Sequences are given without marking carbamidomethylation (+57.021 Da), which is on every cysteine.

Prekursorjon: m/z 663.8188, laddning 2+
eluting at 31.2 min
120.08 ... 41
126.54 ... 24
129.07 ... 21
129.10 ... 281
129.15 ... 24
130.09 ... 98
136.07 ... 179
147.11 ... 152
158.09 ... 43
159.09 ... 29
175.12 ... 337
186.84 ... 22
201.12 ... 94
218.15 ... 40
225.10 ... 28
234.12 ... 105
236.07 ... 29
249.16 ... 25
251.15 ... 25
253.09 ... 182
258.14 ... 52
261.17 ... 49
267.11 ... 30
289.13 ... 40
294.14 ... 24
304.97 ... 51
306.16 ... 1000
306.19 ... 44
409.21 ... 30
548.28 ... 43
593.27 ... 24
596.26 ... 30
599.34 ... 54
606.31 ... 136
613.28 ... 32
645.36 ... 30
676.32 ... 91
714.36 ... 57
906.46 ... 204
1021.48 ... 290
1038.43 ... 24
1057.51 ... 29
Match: DHFGRPPVDMR [0.99]
Molecular formula: C57H87N19O16S
Calculated mass: 1325.6299 Da
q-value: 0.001
Species: Mus musculus
Residues the ladder does not order: F3-R5, P6-V8
Peak labels: 306.16 is y2 | 175.12 is y1 | 1021.48 is b9 | 906.46 is b8 | 253.09 is b2 | 606.31 is y10²⁺ | 714.36 is y6 | 158.09 is y1-NH3 | 120.08 is immonium F | 289.13 is y2-NH3 | 613.28 is b5 | 409.21 is int(PPVD) | 596.26 is b5-NH3 | 1057.51 is y9-NH3 | 225.10 is a2

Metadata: Origin (species): Mus musculus. Experimental condition: material: male germ cells; fraction: fraction 2. Proteins were cut into peptides with trypsin. The fragmentation method was HCD, and the measurements were made on Q Exactive HF.